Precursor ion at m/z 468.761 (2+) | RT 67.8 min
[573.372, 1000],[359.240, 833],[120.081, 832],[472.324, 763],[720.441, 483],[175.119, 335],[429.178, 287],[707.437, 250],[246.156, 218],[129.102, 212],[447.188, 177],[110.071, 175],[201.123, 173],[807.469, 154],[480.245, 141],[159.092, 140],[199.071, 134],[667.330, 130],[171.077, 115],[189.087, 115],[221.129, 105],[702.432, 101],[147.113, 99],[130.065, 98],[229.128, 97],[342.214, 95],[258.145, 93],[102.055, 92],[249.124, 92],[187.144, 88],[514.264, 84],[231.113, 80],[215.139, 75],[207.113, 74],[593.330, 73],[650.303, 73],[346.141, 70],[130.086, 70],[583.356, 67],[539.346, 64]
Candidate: ESFTILAR
Match confidence: 99%
Next best: none
Modifications: none
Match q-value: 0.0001
Measured neutral mass: 935.507 Da
Order not fixed by the main ion series: none
Matched peaks:
y5 573.372
y3 359.240
Imm-F 120.081
y4 472.324
y6 720.441
y1 175.119
y2 246.156
b4-H2O 447.188
y7 807.469
b2-H2O 199.071
a2 189.087
internal-FT-CO 221.129
y6-H2O 702.432
y2-NH3 229.128
y3-NH3 342.214
a1 102.055
internal-FT 249.124
internal-TI-CO 187.144
internal-FT-H2O 231.113
internal-TI 215.139
b3-H2O 346.141

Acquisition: Recorded for this sample: organism: Cuerna striata; material: spermatostyles (pooled from several males); extract: SDS-PAGE gel slice, in-gel tryptic digest; fraction: gel slice 2. Protein cleavage by trypsin. Acquisition was done on Orbitrap Fusion Lumos.